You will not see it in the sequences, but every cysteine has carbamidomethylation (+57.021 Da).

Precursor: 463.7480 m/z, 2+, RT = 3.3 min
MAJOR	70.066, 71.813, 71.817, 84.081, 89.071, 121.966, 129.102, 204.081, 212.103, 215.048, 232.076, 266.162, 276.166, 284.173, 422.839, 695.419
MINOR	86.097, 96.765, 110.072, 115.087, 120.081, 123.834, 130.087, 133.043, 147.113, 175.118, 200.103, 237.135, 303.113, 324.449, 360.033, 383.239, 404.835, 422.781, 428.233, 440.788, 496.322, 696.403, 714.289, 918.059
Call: ACAQIVHK
Certainty: 99%
Modifications: only the fixed ones | Chemical formula: C39H67N13O11S | Calculated mass: 925.4804 Da | Error: +1.2 ppm | Explained intensity: 40% | Cleavages seen: 7 of 7 | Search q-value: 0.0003 | Stretches of unproven order: none
Fragment matches: {"y1": 147.113, "y2": 284.173, "y3": 383.239, "y4": 496.322, "y6": 695.419, "y7++": 428.233, "b2": 232.076, "b3": 303.113, "y1-H2O": 129.102, "y1-NH3": 130.087, "y2-H2O": 266.162, "a2": 204.081, "imm. K-NH3": 84.081, "imm. L/I": 86.097, "imm. H": 110.072, "imm. C(cam)": 133.043}

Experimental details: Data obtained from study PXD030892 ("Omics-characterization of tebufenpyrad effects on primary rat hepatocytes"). The sample derives from Rattus norvegicus. Recorded for this sample: treatment: vehicle (DMSO); dose: 0 µM (1% DMSO); time: 24 h. enzyme=trypsin. The peptides were measured on Q Exactive.